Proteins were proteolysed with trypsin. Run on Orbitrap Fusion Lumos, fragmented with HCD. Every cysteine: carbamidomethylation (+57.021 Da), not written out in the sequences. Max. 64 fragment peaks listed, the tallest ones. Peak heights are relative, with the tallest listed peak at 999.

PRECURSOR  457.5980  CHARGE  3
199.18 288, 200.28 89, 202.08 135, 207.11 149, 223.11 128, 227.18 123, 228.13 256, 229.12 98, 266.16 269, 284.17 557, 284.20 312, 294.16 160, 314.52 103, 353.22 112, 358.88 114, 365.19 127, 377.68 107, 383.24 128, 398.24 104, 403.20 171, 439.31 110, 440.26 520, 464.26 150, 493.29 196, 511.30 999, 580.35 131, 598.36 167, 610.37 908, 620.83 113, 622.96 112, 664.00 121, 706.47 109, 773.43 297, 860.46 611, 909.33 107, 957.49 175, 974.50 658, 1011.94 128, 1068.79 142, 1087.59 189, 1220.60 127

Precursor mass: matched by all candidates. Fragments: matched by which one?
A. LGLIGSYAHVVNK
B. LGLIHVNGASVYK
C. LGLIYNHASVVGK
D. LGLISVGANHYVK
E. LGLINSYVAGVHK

Result: E, LGLINSYVAGVHK. Matching the b and y ions to the spectrum gives 3 for A, 3 for B, 3 for C, 3 for D and 11 for E.

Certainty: 0.99
Ions assigned: 199.18 int. LI-CO | 202.08 int. NS | 227.18 int. LI | 228.13 int. IN | 266.16 y2-H2O | 284.17 y2 | 284.20 b3 | 294.16 int. GVH | 365.19 int. AGVH | 383.24 y3 | 398.24 int. GLIN | 440.26 y4 | 511.30 y5 | 580.35 b6-H2O | 598.36 b6 | 610.37 y6 | 620.83 y12-NH3^2 | 773.43 y7 | 860.46 y8 | 957.49 y9-NH3 | 974.50 y9 | 1087.59 y10